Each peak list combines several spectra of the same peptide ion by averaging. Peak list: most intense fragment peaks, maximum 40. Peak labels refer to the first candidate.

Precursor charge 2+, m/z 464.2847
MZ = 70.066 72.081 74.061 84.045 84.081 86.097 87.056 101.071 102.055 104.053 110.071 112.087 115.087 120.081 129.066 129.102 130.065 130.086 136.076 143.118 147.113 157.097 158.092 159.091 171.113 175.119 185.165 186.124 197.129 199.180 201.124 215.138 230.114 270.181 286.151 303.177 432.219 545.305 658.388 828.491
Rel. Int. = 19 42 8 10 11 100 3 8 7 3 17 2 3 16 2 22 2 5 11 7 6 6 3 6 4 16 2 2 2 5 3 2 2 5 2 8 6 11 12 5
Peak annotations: 72.081 is imm V, 84.045 is imm E-H2O, 86.097 is imm L/I, 101.071 is imm Q, 102.055 is imm E, 112.087 is imm R-NH3, 129.102 is a(2), 143.118 is int GI-CO, 157.097 is b(2), 158.092 is y(1)-NH3, 171.113 is int GI, 175.119 is y(1), 270.181 is b(3), 286.151 is y(2)-NH3, 303.177 is y(2), 432.219 is y(3), 545.305 is y(4), 658.388 is y(5), 828.491 is y(7)
ID: VGILLEQR - 0.99
Modifications: none | Bond coverage: 7 of 7 | Source protein: Probable multidrug ABC transporter permease YbhS (ybhS, P0AFQ2) | Protein's organism: Escherichia coli | Stretches of unproven order: none

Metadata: Sample organism: Escherichia coli. Precursor fragmentation: HCD.